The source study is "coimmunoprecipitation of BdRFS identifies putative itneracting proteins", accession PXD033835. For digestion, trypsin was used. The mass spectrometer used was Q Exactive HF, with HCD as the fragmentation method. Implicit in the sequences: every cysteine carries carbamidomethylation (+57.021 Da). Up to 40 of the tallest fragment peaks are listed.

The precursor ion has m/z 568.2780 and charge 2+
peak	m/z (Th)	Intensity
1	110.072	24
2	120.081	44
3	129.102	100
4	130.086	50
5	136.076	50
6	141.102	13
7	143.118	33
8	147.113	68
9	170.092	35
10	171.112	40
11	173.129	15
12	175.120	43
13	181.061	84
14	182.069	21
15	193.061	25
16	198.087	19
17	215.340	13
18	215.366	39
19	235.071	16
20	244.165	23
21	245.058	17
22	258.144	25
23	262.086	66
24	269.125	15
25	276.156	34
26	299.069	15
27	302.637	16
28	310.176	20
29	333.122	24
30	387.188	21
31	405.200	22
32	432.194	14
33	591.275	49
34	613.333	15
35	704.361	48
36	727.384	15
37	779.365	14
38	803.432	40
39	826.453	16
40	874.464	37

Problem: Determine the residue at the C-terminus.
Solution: Lysine (K).

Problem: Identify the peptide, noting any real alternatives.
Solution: NM[Oxidation]AVIWEEK, probability 0.99

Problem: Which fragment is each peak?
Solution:
129.102	y1-H2O
147.113	y1
262.086	b2
130.086	y1-NH3
591.275	y4
704.361	y5
171.112	int AV
803.432	y6
874.464	y7
276.156	y2
143.118	int AV-CO
258.144	y2-H2O
333.122	b3
405.200	y3
387.188	y3-H2O
198.087	b2-CH4SO
245.058	b2-NH3
269.125	b3-CH4SO
432.194	b4

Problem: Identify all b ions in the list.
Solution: b2, b3 and b4.

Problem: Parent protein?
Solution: Cytochrome c domain-containing protein (LOC100826967, I1HJA9), residues 63 to 71.

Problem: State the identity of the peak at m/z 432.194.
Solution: The peak at m/z 432.194 is the ion b4, which here means the first 4 residues (NMAV), charge 1+.